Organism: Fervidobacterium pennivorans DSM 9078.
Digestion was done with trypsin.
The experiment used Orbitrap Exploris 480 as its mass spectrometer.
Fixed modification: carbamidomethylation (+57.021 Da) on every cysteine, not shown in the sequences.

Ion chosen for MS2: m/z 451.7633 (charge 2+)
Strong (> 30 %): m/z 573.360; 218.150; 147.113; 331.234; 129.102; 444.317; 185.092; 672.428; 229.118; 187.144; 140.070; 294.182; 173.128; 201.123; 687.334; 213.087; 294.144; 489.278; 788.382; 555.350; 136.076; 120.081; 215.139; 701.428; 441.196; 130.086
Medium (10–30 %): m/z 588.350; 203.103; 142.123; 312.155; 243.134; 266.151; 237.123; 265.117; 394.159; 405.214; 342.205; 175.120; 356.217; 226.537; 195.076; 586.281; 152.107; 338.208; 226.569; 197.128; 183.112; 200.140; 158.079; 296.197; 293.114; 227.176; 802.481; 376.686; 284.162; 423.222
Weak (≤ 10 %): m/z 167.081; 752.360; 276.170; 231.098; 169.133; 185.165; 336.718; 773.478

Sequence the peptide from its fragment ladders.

Converting the precursor at m/z 451.7633 (2+) to neutral mass gives 901.512 Da.

In the y series, reading runs from the C-terminus and begins at water plus a proton (19.018):
y1 147.113: +128.095 = K
y2 218.150: +71.037 = A
y3 331.234: +113.084 = L/I
y4 444.317: +113.083 = L/I
y5 573.360: +129.043 = E
y6 672.428: +99.068 = V
y7 773.478: +101.050 = T
MH+ minus the last y ion: 129.04 = E

ETVEILAK matches; calculated mass 901.512 Da. Telling L from I takes more than these masses.

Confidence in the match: high, 99%
Interpreted peaks: 147.113 y1, 218.150 y2, 331.234 y3, 444.317 y4, 573.360 y5, 672.428 y6, 336.718 y6++, 773.478 y7, 231.098 b2, 129.102 y1-H2O, 130.086 y1-NH3, 200.140 y2-H2O, 201.123 y2-NH3, 555.350 y5-H2O, 213.087 b2-H2O, 312.155 b3-H2O, 441.196 b4-H2O, 203.103 a2, 338.208 int EIL-H2O, 342.205 int VEI, 356.217 int EIL